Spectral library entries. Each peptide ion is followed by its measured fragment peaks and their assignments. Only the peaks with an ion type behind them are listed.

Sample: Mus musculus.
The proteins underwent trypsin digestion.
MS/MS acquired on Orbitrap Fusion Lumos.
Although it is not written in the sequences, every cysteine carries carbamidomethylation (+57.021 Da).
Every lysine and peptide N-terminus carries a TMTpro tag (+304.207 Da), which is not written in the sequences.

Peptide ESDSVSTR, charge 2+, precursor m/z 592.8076
(112.087 4)[imm. R-NH3] (158.092 11)[y1-NH3] (175.119 42)[y1] (259.140 10)[y2-NH3] (276.167 7)[y2] (290.098 4)[internal SDS] (305.214 5)[tag ion] (346.172 11)[y3-NH3]
(363.199 6)[y3] (434.257 9)[b1] (462.267 5)[y4] (521.289 3)[b2] (531.288 9)[y5-H2O] (549.299 100)[y5] (636.316 26)[b3] (664.325 4)[y6]
(705.337 8)[b4-H2O] (723.347 25)[b4] (751.358 22)[y7] (794.422 6)[a5] (804.405 4)[b5-H2O] (822.416 9)[b5] (891.436 5)[b6-H2O] (909.447 6)[b6]
(1184.608 98)[parent]
Assignment confidence: 0.99

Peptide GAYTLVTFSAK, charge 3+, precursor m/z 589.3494
(120.081 25)[imm. F] (136.076 9)[imm. Y] (296.197 8)[internal TLV-H2O] (305.214 16)[tag ion] (314.207 41)[internal TLV] (362.236 4)[b1] (433.273 20)[b2] (451.320 91)[y1]
(522.357 78)[y2] (568.342 4)[a3] (591.381 5)[y3-H2O] (596.336 33)[b3] (609.389 54)[y3] (669.389 5)[a4] (679.373 68)[b4-H2O] (697.384 100)[b4]
(756.457 19)[y4] (782.473 11)[a5] (792.457 25)[b5-H2O] (810.468 67)[b5] (839.494 3)[y5-H2O] (857.504 15)[y5] (909.536 14)[b6] (992.572 17)[b7-H2O]
(1010.583 8)[b7]
Assignment confidence: 0.99

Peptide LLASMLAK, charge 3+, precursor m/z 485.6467
(157.133 4)[internal LA-CO] (185.128 2)[internal LA] (191.085 3)[internal SM-CO] (219.080 2)[internal SM] (305.214 14)[tag ion] (390.304 12)[a1] (418.298 58)[b1] (451.320 65)[y1]
(503.388 2)[a2] (504.347 1)[y2-H2O] (522.357 97)[y2] (531.382 43)[b2] (574.425 2)[a3] (602.419 51)[b3] (635.441 20)[y3] (661.457 8)[a4]
(671.441 64)[b4-H2O] (689.451 100)[b4] (766.481 2)[y4] (792.497 11)[a5] (802.481 20)[b5-H2O] (820.491 27)[b5]
Assignment confidence: 0.99

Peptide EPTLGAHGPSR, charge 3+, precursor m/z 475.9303
(110.071 46)[imm. H] (112.087 2)[imm. R-NH3] (155.081 4)[internal GP] (158.092 4)[y1-NH3] (167.093 2)[internal HG-CO] (171.113 6)[internal LG] (175.119 17)[y1] (181.097 4)[internal PT-H2O]
(181.108 2)[internal AH-CO] (185.092 2)[internal PS] (195.088 8)[internal HG] (199.108 6)[internal PT] (209.103 4)[internal AH] (242.114 3)[internal GPS] (245.125 2)[y2-NH3] (262.151 2)[y2]
(266.125 7)[internal GAH] (305.215 21)[tag ion] (323.146 5)[internal GAHG] (342.177 5)[y3-NH3] (359.204 15)[y3] (379.207 2)[internal LGAH] (398.215 5)[y4-H2O] (399.199 14)[y4-NH3]
(406.263 13)[a1] (416.225 70)[y4] (434.257 100)[b1] (531.310 6)[b2] (536.258 6)[y5-NH3] (553.284 26)[y5] (604.363 9)[a3] (614.347 31)[b3-H2O]
(624.322 9)[y6] (632.358 41)[b3] (664.316 3)[y7-NH3] (681.343 52)[y7] (717.447 3)[a4] (727.432 2)[b4-H2O] (745.442 5)[b4] (794.427 17)[y8]
(802.463 15)[b5] (845.505 4)[a6] (873.500 8)[b6] (895.474 8)[y9] (974.511 5)[y10-H2O] (992.527 26)[y10] (1425.782 1)[parent]
Assignment confidence: 0.99

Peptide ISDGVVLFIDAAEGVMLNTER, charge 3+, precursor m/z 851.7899
(120.081 32)[imm. F] (158.092 3)[y1-NH3] (175.119 21)[y1] (187.071 5)[internal DA] (201.087 3)[internal AE] (201.123 5)[internal ID-CO] (213.087 3)[internal TE-H2O] (213.160 3)[internal VL]
(216.098 3)[internal NT] (228.134 3)[internal LN] (229.118 5)[internal ID] (231.097 3)[internal TE] (233.164 9)[internal LF-CO] (258.108 5)[internal DAA] (261.159 5)[internal LF] (286.139 3)[internal EGV]
(300.155 3)[internal IDA] (305.214 15)[tag ion] (376.186 6)[internal FID] (390.304 3)[a1] (405.209 3)[y3] (418.298 18)[b1] (447.224 3)[internal FIDA] (489.270 3)[internal LFID]
(505.330 12)[b2] (519.251 10)[y4] (620.356 10)[b3] (632.338 9)[y5] (677.379 33)[b4] (748.451 10)[a5] (763.376 15)[y6] (776.447 95)[b5]
(862.446 5)[y7] (875.515 100)[b6] (919.466 39)[y8] (988.599 53)[b7] (1030.494 3)[y9-H2O] (1048.507 21)[y9] (1119.545 20)[y10] (1135.667 11)[b8]
(1190.583 17)[y11] (1305.608 25)[y12] (1418.690 8)[y13] (1565.758 5)[y14]
Assignment confidence: 0.99